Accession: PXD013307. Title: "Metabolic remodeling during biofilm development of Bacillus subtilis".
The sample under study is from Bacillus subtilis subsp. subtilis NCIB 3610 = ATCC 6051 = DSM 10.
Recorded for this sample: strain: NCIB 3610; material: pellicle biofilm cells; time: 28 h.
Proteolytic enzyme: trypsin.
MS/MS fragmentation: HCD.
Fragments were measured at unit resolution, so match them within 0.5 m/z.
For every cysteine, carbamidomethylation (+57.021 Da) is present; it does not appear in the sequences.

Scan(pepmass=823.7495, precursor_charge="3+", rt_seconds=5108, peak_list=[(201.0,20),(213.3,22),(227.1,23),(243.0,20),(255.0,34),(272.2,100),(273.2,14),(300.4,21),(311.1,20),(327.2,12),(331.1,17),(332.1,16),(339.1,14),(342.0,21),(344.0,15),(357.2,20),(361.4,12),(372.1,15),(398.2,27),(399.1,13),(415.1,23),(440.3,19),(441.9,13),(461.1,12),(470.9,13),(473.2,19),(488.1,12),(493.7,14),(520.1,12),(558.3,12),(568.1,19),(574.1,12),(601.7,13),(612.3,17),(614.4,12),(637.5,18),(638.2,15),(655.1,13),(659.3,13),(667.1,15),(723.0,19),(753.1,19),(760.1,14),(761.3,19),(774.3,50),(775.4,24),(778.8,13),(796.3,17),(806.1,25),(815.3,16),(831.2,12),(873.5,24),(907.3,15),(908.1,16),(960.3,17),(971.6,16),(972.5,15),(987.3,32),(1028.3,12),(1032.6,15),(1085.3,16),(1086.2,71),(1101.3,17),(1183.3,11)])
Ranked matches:
1. WIDIQEELELDVLVHGEFER: 0.99
Modified residues: none | Chemical formula: C112H169N27O36 | Precursor error: +1.7 ppm | Explained intensity: 23% | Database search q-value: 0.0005 | Taxon: Bacillus subtilis | Precursor neutral mass: 2468.227 Da
Ions assigned:
a2	272.2
y6	774.3
y6 M+1	775.4
y7	873.5
b3	415.1
b2	300.4
y16^2+	971.6
y13^2+	778.8
y17^2+	1028.3